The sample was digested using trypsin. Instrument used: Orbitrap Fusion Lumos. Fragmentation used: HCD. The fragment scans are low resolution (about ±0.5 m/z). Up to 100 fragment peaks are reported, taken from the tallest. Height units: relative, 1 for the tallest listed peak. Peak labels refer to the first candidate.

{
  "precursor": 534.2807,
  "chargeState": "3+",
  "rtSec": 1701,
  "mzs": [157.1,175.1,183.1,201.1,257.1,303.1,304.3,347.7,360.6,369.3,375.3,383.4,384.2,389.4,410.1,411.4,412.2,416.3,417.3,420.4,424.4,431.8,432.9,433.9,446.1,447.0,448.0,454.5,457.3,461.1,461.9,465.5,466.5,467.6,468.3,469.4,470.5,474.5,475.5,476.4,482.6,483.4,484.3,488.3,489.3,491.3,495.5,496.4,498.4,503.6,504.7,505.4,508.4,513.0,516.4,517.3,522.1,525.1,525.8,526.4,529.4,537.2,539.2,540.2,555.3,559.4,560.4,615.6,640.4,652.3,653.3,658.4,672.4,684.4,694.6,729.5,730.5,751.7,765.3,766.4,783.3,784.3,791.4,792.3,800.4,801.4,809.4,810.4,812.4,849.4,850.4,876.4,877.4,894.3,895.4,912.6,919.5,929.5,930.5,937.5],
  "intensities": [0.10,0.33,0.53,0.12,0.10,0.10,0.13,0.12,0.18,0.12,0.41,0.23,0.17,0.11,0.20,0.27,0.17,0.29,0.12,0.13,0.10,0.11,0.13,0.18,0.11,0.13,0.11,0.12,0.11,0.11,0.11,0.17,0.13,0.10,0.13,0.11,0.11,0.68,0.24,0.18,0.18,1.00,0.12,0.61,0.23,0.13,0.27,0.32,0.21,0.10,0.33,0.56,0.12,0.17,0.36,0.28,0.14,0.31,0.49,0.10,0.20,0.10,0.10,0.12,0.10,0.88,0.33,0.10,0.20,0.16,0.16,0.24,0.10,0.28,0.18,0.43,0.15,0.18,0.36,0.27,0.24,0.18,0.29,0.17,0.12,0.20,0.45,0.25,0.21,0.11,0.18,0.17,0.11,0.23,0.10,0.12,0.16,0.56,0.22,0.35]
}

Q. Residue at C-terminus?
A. Arginine (R).

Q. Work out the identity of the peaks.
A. 175.1 = y1 +R, 304.3 = y2 +E, 375.3 = y3 +A, 488.3 = y4 +I, 559.4 = y5 +A, 672.4 = y6 +L, 729.5 = y7 +G, 800.4 = y8 +A, 615.6 = y12^2, 694.6 = y14^2 +SA, 801.4 = b8, 929.5 = b10 +AG, 465.5 = b10^2, 157.1 = y1-18, 489.3 = y4 isotope, 560.4 = y5 isotope, 730.5 = y7 isotope, 930.5 = b10 isotope

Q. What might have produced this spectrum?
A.
1. VNSAKDDAAGLAIAER - 0.99